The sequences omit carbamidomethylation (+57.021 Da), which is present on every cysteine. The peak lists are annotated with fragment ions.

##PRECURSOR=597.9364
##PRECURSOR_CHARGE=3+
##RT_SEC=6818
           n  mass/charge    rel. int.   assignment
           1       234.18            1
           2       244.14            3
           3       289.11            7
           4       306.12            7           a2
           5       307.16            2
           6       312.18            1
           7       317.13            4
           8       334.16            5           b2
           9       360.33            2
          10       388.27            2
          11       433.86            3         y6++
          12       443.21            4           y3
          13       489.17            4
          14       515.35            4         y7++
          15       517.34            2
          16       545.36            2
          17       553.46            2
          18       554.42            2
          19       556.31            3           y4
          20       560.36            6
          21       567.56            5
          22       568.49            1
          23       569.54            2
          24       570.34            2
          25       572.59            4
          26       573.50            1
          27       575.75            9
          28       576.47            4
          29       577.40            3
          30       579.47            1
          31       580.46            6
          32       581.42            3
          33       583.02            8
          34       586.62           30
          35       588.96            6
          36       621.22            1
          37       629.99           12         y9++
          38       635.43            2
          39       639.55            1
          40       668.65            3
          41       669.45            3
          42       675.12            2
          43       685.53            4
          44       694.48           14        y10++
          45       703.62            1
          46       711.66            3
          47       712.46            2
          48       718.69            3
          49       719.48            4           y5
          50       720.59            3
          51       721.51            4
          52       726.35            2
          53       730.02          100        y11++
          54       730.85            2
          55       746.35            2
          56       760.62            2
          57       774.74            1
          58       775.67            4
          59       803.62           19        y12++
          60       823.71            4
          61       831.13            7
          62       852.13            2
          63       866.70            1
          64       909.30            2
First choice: WFAENDYFYIMHR (almost certain)
Modifications: none
Elemental formula: C86H110N20O21S
Source protein: GMP reductase (guaC, A6QGN9)
Taxon: Staphylococcus aureus
Observed mass: 1790.787 Da
Stretches of unproven order: N5-D6, M11-R13

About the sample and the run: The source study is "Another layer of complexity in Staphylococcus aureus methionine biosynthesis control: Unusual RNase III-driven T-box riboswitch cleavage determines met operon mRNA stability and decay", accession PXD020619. This one is from Staphylococcus aureus subsp. aureus str. Newman. Digestion was done with trypsin. Fragmentation used: CID. Fragment m/z values are accurate only to about 0.5.